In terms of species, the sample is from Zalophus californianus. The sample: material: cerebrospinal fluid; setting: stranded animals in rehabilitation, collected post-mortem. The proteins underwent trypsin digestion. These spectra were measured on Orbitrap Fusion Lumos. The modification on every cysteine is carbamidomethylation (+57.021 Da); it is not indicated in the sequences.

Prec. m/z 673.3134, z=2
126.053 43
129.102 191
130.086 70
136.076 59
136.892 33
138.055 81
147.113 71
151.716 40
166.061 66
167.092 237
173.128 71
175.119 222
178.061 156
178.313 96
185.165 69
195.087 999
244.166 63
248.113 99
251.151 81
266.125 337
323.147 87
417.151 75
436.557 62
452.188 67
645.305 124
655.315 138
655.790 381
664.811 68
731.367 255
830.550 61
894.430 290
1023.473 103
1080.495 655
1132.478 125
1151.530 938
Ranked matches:
1. GHAGEYGGEALER | firm, 99%
Monoisotopic mass: 1344.6058 Da | Precursor error: +4.8 ppm | Explained intensity: 67% | Backbone bonds with an ion: 6 of 12 | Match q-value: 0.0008 | Cleavage: one end was not made by the enzyme | Order not shown by the fragments: G1-H2, G7-E12
Explained peaks:
126.053 43 none
129.102 191 none
130.086 70 none
136.076 59 Y immonium
136.892 33 none
138.055 81 none
147.113 71 none
151.716 40 none
166.061 66 none
167.092 237 a2
173.128 71 none
175.119 222 y1
178.061 156 none
178.313 96 none
185.165 69 none
195.087 999 b2
244.166 63 none
248.113 99 b3-18
251.151 81 none
266.125 337 b3
323.147 87 b4
417.151 75 none
436.557 62 none
452.188 67 b5
645.305 124 none
655.315 138 none
655.790 381 none
664.811 68 none
731.367 255 y7
830.550 61 none
894.430 290 y8
1023.473 103 y9
1080.495 655 y10
1132.478 125 none
1151.530 938 y11